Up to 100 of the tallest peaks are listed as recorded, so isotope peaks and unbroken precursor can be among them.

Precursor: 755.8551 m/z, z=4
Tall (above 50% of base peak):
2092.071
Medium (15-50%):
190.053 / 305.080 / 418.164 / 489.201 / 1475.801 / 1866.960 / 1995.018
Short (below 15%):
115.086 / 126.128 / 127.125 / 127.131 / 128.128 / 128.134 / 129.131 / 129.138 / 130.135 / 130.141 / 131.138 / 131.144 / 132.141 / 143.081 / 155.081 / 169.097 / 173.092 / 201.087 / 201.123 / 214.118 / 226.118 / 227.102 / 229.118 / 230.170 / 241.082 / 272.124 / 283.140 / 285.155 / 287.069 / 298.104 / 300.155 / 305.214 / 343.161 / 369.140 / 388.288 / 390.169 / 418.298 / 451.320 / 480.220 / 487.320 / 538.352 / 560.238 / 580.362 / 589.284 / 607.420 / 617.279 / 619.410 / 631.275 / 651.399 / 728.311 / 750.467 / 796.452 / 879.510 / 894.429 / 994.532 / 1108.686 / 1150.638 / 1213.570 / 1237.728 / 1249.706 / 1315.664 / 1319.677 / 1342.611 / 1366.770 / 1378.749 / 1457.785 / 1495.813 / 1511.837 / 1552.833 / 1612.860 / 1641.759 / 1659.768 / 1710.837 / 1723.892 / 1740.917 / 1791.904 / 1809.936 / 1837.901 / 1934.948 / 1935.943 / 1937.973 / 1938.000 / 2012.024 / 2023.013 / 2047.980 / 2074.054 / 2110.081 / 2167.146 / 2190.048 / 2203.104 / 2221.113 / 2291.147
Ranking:
- [+42.0106]-M[+15.9949]DLAAAAEPGAGS[+79.9663]QHPEVRDEVAEK[+304.2071] - 99%
Chemical formula: C117[13C]7H200N33[15N]2O48PS
Precursor error: -0.2 ppm
Intensity explained: 78%
Backbone bonds with an ion: 19 of 24
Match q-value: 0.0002
Protein match: DNA replication licensing factor MCM6 (Mcm6, P97311)
Protein positions: 1-25
Stretches of unproven order: A7-E8, P9-S13
Annotation: 451.320: y1; 580.362: y2; 651.399: y3; 750.467: y4; 879.510: y5; 994.532: y6; 1150.638: y7; 1249.706: y8; 1378.749: y9; 1475.801: y10; 1612.860: y11; 1740.917: y12; 2190.048: y17; 190.053: b1; 305.080: b2; 418.164: b3; 489.201: b4; 560.238: b5; 631.275: b6; 1457.785: y10-18; 1723.892: y12-17; 1809.936: y13-98; 1866.960: y14-98; 1938.000: y15-98; 1995.018: y16-98; 2092.071: y17-98; 2221.113: y18-98; 241.082: b2-64; 287.069: b2-18; 390.169: a3; 115.086: internal AA-28; 143.081: internal AA; 155.081: internal PG; 173.092: internal AE-28; 201.087: internal AE; 201.123: internal DL-28; 214.118: internal AAA; 226.118: internal PGA; 227.102: internal EP; 229.118: internal DL; 272.124: internal AAE; 283.140: internal PGAG; 285.155: internal AAAA; 300.155: internal DLA; 343.161: internal AAAE; 305.214: cleaved tag; 126.128: reporter ion; 127.125: reporter ion; 127.131: reporter ion; 128.128: reporter ion; 128.134: reporter ion; 129.131: reporter ion; 129.138: reporter ion; 130.135: reporter ion; 130.141: reporter ion; 131.138: reporter ion; 131.144: reporter ion; 132.141: reporter ion

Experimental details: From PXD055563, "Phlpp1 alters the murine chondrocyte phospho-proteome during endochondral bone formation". Species: Mus musculus. Conditions of this sample: material: chondrocytes; extract: phosphopeptide enriched (Fe-NTA); fraction: 11. The proteins underwent trypsin digestion. Run on Orbitrap Fusion Lumos.